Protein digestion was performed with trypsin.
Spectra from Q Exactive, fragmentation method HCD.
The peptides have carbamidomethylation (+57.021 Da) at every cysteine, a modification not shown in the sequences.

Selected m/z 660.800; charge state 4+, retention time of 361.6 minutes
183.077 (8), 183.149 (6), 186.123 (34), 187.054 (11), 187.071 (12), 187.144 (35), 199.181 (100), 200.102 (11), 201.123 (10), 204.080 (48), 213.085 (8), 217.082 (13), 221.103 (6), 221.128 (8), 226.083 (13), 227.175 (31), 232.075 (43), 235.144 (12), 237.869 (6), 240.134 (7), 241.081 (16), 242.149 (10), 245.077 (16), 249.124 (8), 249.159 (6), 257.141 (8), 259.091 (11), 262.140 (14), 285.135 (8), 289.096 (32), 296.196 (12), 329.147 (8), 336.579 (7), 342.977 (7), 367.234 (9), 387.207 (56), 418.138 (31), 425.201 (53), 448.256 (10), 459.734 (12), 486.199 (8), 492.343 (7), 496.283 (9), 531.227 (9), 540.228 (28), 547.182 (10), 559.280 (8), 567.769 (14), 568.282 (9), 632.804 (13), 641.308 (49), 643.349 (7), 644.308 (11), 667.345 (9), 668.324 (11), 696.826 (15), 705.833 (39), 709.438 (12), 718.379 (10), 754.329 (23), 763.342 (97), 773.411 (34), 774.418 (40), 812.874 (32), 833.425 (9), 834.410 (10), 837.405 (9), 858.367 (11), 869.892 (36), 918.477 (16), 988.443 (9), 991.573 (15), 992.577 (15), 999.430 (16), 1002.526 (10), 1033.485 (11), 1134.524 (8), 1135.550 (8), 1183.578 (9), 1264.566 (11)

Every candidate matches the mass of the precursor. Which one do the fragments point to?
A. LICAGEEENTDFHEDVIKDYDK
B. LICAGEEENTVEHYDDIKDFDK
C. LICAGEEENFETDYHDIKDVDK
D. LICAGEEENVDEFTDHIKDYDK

The answer is D, LICAGEEENVDEFTDHIKDYDK.

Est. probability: 99%
Peak annotations:
- internal-GE, 187.071
- a2, 199.181
- internal-CA-CO, 204.080
- internal-TD, 217.082
- internal-FT-CO, 221.128
- b2, 227.175
- internal-CA, 232.075
- internal-EE-H2O, 241.081
- internal-DE, 245.077
- internal-FT, 249.124
- internal-EE, 259.091
- y2, 262.140
- internal-CAG, 289.096
- internal-NVD, 329.147
- b3, 387.207
- internal-CAGE, 418.138
- y3, 425.201
- y7 2+, 459.734
- y4, 540.228
- y9 2+, 567.769
- y10-NH3 2+, 632.804
- y10 2+, 641.308
- b6, 644.308
- y5, 668.324
- y11-H2O 2+, 696.826
- y11 2+, 705.833
- y12-H2O 2+, 754.329
- y12 2+, 763.342
- y13 2+, 812.874
- y14 2+, 869.892
- y7, 918.477
- y8, 1033.485
- y9, 1134.524
- y10-NH3, 1264.566